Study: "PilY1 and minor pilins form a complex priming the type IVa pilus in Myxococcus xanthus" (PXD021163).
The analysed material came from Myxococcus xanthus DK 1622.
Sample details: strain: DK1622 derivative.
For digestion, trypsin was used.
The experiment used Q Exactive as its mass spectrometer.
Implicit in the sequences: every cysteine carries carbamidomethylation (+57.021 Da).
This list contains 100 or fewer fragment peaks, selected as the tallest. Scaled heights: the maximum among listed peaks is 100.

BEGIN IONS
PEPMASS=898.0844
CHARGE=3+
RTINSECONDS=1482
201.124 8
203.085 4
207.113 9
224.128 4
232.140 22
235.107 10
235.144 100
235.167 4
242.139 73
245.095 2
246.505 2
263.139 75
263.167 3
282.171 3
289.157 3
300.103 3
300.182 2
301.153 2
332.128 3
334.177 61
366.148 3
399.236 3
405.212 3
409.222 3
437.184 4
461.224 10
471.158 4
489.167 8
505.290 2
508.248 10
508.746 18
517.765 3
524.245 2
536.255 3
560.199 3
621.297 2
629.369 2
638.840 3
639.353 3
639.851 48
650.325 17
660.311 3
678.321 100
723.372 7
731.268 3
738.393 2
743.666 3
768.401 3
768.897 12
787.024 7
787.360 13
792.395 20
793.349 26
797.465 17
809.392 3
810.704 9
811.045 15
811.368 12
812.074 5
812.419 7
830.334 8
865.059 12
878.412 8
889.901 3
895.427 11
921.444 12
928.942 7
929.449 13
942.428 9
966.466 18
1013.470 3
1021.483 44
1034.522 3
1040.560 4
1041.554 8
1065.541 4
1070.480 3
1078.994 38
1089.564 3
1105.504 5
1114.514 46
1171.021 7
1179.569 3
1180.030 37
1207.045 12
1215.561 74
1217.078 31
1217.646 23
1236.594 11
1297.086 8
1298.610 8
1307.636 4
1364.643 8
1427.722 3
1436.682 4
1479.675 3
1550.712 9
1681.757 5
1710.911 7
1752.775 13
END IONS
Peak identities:
internal AM: 203.085
internal YA-CO: 207.113
y2: 232.140
internal YA: 235.107
a2: 235.144
b2: 263.139
b3: 334.177
internal YAM: 366.148
internal YAMA: 437.184
y8++: 461.224
y9++: 517.765
y4: 524.245
b5: 536.255
y5: 621.297
y6-H2O: 660.311
y6: 678.321
y21+++: 787.024
y21+++ iso1: 787.360
y13++: 792.395
y7: 793.349
y22+++: 810.704
y22+++ iso1: 811.045
y23+++: 865.059
y15++: 878.412
y8: 921.444
y16++: 928.942
y16++ iso1: 929.449
y18++: 1021.483
y9: 1034.522
y19-NH3++: 1070.480
y19++: 1078.994
y20-H2O++: 1105.504
y20++: 1114.514
y21-H2O++: 1171.021
y10-H2O: 1179.569
y21++: 1180.030
y22-NH3++: 1207.045
y22++: 1215.561
y23++: 1297.086
Possible sequences: {"VYAMADGQTGDRETYLKDGPYEGR": 0.99}
PTMs: none; Explained intensity: 62%; Precursor neutral mass: 2691.231 Da; Residues the ladder does not order: G7-Q8, G10-D11, R12-Y15, Y21-E22, G23-R24